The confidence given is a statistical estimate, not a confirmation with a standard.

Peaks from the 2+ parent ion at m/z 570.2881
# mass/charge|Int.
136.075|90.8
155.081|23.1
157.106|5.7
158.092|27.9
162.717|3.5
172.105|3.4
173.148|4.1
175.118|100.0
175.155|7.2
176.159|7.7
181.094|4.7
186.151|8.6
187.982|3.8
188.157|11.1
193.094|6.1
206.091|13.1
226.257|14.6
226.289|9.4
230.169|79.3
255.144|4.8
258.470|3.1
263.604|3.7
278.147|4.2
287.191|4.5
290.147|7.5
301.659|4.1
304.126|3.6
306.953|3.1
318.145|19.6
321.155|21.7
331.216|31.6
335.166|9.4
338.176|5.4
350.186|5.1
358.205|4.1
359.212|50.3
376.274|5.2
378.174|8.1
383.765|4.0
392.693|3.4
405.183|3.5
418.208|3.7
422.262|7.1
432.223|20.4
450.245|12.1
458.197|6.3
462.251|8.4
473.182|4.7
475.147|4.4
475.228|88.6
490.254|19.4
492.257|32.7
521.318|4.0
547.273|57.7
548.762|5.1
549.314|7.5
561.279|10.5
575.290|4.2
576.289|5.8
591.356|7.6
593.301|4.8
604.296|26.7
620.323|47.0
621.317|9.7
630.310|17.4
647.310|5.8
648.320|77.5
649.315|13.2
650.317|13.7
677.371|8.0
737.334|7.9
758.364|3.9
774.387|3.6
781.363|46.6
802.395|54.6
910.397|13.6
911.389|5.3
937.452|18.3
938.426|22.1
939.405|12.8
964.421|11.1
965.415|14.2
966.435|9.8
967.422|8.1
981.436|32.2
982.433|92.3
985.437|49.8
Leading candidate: [+229.1629]-EMGTPGYR 99%
Formula: C46[13C]4H79N12[15N]O15S | Matched intensity: 59% | Cleavages seen: 6 of 7 | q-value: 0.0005 | Organism: Homo sapiens | Measured neutral mass: 1138.562 Da | Stretches of unproven order: P5-G6
Ions assigned: immonium Y 136.08, internal-PG 155.08, y1-H2O 157.11, y1-NH3 158.09, y1 175.12, tag ion 230.17, internal-PGY 318.15, y2-NH3 321.16, a1 331.22, b1 359.21, y3-NH3 378.17, y4-NH3 475.23, b2 490.25, y4 492.26, b3 547.27, p-H2O^2+ 561.28, y5-H2O 575.29, y5 593.30, a4 620.32, b4-H2O 630.31, b4 648.32, y6 650.32, y7 781.36, b6 802.40

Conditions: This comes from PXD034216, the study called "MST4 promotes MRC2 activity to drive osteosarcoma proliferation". Source organism: Homo sapiens. Protease: trypsin. MS2 spectra: HCD, acquired on Orbitrap Fusion.